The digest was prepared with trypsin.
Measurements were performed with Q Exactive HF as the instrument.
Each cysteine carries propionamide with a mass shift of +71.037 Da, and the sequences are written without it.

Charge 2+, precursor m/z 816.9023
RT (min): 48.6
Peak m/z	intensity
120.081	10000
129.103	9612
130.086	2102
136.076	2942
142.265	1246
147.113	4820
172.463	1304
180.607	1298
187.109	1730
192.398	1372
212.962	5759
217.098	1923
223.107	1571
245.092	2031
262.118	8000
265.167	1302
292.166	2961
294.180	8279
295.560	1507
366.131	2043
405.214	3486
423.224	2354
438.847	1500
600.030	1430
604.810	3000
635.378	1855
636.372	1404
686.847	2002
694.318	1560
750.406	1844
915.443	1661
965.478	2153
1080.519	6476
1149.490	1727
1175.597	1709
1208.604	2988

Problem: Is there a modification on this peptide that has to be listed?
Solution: No reportable modification.

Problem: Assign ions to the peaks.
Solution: y1 (147.113) | y2 (294.180) | y3 (423.224) | y5 (635.378) | y6 (750.406) | y8 (965.478) | y9 (1080.519) | y10 (1208.604) | y10²⁺ (604.810) | b2 (262.118) | y1-H2O (129.103) | y1-NH3 (130.086) | y3-H2O (405.214) | b2-NH3 (245.092) | int(YK) (292.166) | imm(F) (120.081) | imm(Y) (136.076)

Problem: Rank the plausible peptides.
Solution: FNYKDNTDLVEFK
Assignment confidence: high, 99%
Alternative assignments: none